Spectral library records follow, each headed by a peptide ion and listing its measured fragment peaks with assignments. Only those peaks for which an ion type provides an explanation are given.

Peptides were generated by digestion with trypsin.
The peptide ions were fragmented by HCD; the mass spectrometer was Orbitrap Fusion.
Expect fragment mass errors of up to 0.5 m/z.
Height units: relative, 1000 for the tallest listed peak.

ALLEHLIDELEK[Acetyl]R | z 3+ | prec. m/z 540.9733
- 157.1 ... 460 <a2 or y1-H2O>
- 173.1 ... 133 <y2++>
- 175.1 ... 135 <y1>
- 185.1 ... 280 <b2>
- 294.2 ... 114 <y4++>
- 345.1 ... 102 <y2>
- 399.0 ... 250 <y9+++>
- 442.1 ... 99 <y10+++>
- 472.8 ... 102 <y7++>
- 479.6 ... 250 <y11+++>
- 529.3 ... 202 <y8++>
- 597.9 ... 546 <y9++>
- 653.4 ... 168 <y10-H2O++>
- 662.4 ... 578 <y10++>
- 716.4 ... 68 <y5>
- 719.0 ... 1000 <y11++>
- 775.3 ... 158 <y12++>
- 814.4 ... 35 <y6-NH3>
- 905.4 ... 68 <b8>
- 906.4 ... 32 <b8 isotope>
- 1034.5 ... 11 <b9>
- 1057.5 ... 12 <y8>
Estimated probability: 0.85

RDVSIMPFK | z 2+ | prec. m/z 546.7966
- 129.1 ... 181 <a1>
- 147.1 ... 303 <y1>
- 272.2 ... 47 <b2>
- 276.2 ... 33 <y2-H2O>
- 294.2 ... 161 <y2>
- 351.8 ... 50 <b6++>
- 373.3 ... 30 <y3-H2O>
- 391.2 ... 479 <y3>
- 392.2 ... 83 <y3 isotope>
- 400.3 ... 30 <b7++>
- 458.3 ... 52 <b4>
- 543.3 ... 92 <a5>
- 571.3 ... 346 <b5>
- 572.3 ... 91 <b5 isotope>
- 674.3 ... 273 <a6>
- 685.3 ... 33 <b6-NH3>
- 702.3 ... 1000 <b6>
- 703.3 ... 285 <b6 isotope>
- 799.4 ... 19 <b7>
- 821.5 ... 19 <y7>
- 918.4 ... 189 <y8-H2O or a8>
- 946.5 ... 215 <b8>
- 947.4 ... 78 <b8 isotope>
Estimated probability: 0.99